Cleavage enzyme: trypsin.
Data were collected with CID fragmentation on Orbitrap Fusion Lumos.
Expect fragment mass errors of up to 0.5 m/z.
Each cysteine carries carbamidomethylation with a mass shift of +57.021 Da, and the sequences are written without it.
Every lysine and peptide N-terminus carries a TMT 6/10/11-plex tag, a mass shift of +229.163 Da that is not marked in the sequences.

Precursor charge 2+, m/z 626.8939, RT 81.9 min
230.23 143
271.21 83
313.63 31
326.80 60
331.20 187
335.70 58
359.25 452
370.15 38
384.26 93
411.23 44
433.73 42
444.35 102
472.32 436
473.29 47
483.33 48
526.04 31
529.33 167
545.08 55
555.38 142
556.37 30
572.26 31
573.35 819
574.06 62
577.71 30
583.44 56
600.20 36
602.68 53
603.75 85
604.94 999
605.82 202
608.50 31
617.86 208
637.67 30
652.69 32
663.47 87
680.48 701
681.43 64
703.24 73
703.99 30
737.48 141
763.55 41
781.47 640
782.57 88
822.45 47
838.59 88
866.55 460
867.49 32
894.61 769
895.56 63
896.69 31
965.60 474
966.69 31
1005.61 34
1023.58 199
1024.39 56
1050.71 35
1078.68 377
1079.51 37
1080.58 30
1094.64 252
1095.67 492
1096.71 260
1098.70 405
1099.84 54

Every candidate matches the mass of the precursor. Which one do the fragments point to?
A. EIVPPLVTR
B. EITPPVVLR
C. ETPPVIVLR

B, i.e. EITPPVVLR. Matched fragment ions of the b and y series: 5 for A, 10 for B and 5 for C.

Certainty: 0.99
Annotated peaks:
y2-NH3	271.21
a1	331.20
b1	359.25
a2	444.35
b2	472.32
b2 isotope	473.29
b3-H2O	555.38
b3	573.35
y5	583.44
parent-H2O(2+)	617.86
y6-NH3	663.47
y6	680.48
y6 isotope	681.43
y7-H2O	763.55
y7	781.47
y7 isotope	782.57
a6	838.59
b6	866.55
b6 isotope	867.49
y8	894.61
y8 isotope	895.56
b7	965.60
b7 isotope	966.69
a8	1050.71
b8	1078.68
b8 isotope	1079.51